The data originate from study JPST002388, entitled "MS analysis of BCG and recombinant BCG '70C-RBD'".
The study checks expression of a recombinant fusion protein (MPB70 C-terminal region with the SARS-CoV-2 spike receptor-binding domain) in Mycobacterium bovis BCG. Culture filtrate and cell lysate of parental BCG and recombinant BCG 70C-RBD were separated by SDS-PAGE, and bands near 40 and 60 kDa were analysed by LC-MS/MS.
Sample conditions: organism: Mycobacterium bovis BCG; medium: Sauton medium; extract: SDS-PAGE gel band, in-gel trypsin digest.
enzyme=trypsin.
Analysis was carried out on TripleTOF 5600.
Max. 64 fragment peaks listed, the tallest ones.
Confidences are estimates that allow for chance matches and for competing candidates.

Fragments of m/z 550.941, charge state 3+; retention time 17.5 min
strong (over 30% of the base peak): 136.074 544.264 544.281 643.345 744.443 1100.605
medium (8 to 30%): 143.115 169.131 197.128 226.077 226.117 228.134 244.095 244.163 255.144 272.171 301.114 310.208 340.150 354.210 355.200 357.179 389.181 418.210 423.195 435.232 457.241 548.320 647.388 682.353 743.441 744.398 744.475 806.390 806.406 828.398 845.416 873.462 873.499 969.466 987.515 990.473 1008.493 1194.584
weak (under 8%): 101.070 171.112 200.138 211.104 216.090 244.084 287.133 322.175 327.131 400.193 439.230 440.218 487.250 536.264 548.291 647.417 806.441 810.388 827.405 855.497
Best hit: GLTNAPQYYVGDQPK
Match confidence: 99%
Molecular formula: C74H111N19O24; Residues the ladder does not order: G1-L2, T3-A5, P6-Q7, D12-Q13, P14-K15
Ion assignments:
  101.07 immonium Q
  136.07 immonium Y
  143.12 a2
  171.11 b2
  244.16 y2
  287.13 TNA internal
  301.11 GDQ internal
  322.18 y6^2+
  355.20 y3-NH3
  389.18 PQY internal
  439.23 b5-H2O
  440.22 b5-NH3
  457.24 b5
  487.25 y4
  544.28 y5
  643.35 y6
  682.35 b7
  806.41 y7
  827.41 b8-H2O
  828.40 b8-NH3
  845.42 b8
  969.47 y8
  990.47 b9-H2O
  1008.49 b9
  1194.58 y10